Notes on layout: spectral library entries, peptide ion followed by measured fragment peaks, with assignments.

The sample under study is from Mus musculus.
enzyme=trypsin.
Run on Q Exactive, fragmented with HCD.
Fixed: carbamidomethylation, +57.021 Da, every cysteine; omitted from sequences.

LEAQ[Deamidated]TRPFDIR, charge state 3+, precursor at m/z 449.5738
{"mz": 102.055, "int": 7} (imm E)
{"mz": 110.071, "int": 1}
{"mz": 112.087, "int": 2} (imm R-NH3)
{"mz": 115.087, "int": 2}
{"mz": 116.071, "int": 1}
{"mz": 120.081, "int": 4} (imm F)
{"mz": 129.102, "int": 2}
{"mz": 136.076, "int": 1}
{"mz": 152.107, "int": 1}
{"mz": 155.081, "int": 2}
{"mz": 156.113, "int": 3}
{"mz": 158.092, "int": 3} (y1-NH3)
{"mz": 170.117, "int": 1}
{"mz": 173.092, "int": 3} (int EA-CO)
{"mz": 175.119, "int": 18} (y1)
{"mz": 177.102, "int": 1}
{"mz": 183.076, "int": 1} (int EA-H2O)
{"mz": 197.128, "int": 3}
{"mz": 201.087, "int": 3} (int EA)
{"mz": 205.124, "int": 2}
{"mz": 215.139, "int": 25} (a2)
{"mz": 241.129, "int": 4}
{"mz": 243.134, "int": 10} (b2)
{"mz": 253.165, "int": 2}
{"mz": 258.156, "int": 1} (int TR)
{"mz": 271.176, "int": 5} (y2-NH3)
{"mz": 288.203, "int": 100} (y2)
{"mz": 360.155, "int": 4} (int PFD)
{"mz": 418.266, "int": 1}
{"mz": 441.216, "int": 1}
{"mz": 452.754, "int": 6} (y7++)
{"mz": 458.236, "int": 3} (int AQ[Deamidated]TR)
{"mz": 552.794, "int": 10} (y9++)
{"mz": 587.278, "int": 2}
{"mz": 608.309, "int": 2} (y10-H2O++)
{"mz": 617.308, "int": 15} (y10++)
{"mz": 647.351, "int": 7} (y5)
{"mz": 672.404, "int": 1}
{"mz": 745.400, "int": 3}
{"mz": 746.345, "int": 3}
{"mz": 798.375, "int": 1}
{"mz": 816.399, "int": 2}
{"mz": 817.384, "int": 27}
{"mz": 874.441, "int": 2}
{"mz": 887.474, "int": 2} (y7-NH3)
{"mz": 928.416, "int": 4}
{"mz": 946.426, "int": 17}
Confidence: confident, 98%

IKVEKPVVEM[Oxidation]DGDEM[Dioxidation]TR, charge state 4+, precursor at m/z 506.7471
{"mz": 143.117, "int": 12}
{"mz": 147.112, "int": 27}
{"mz": 158.092, "int": 26} (y1-NH3)
{"mz": 167.081, "int": 16}
{"mz": 171.112, "int": 23}
{"mz": 175.118, "int": 94} (y1)
{"mz": 197.128, "int": 14}
{"mz": 204.626, "int": 19}
{"mz": 205.096, "int": 29}
{"mz": 213.086, "int": 25}
{"mz": 217.082, "int": 15}
{"mz": 226.117, "int": 13}
{"mz": 227.137, "int": 15} (b4-NH3++)
{"mz": 240.133, "int": 17}
{"mz": 241.081, "int": 21}
{"mz": 242.186, "int": 24} (b2)
{"mz": 245.076, "int": 27}
{"mz": 259.138, "int": 16} (y2-NH3)
{"mz": 261.156, "int": 13}
{"mz": 262.817, "int": 10}
{"mz": 276.133, "int": 17}
{"mz": 276.166, "int": 49} (y2)
{"mz": 289.199, "int": 11}
{"mz": 294.181, "int": 34}
{"mz": 302.876, "int": 96}
{"mz": 312.177, "int": 24}
{"mz": 332.164, "int": 15}
{"mz": 341.254, "int": 17} (b3)
{"mz": 416.981, "int": 19}
{"mz": 417.009, "int": 13}
{"mz": 436.241, "int": 15}
{"mz": 439.196, "int": 73} (y3)
{"mz": 456.230, "int": 18}
{"mz": 462.168, "int": 29}
{"mz": 497.815, "int": 17}
{"mz": 498.258, "int": 16}
{"mz": 512.315, "int": 17}
{"mz": 524.245, "int": 23}
{"mz": 550.228, "int": 35} (y4-H2O)
{"mz": 553.332, "int": 21}
{"mz": 568.238, "int": 100} (y4)
{"mz": 585.334, "int": 13} (b10++)
{"mz": 607.280, "int": 14}
{"mz": 607.625, "int": 12}
{"mz": 611.360, "int": 14}
{"mz": 637.300, "int": 16}
{"mz": 663.319, "int": 17}
{"mz": 665.252, "int": 19} (y5-H2O)
{"mz": 683.261, "int": 56} (y5)
{"mz": 686.812, "int": 41}
{"mz": 708.414, "int": 15}
{"mz": 740.284, "int": 25} (y6)
{"mz": 765.433, "int": 20}
{"mz": 781.444, "int": 15}
{"mz": 814.403, "int": 39}
{"mz": 834.414, "int": 13}
{"mz": 1548.421, "int": 16}
{"mz": 1944.067, "int": 13}
Confidence: fairly confident, 85%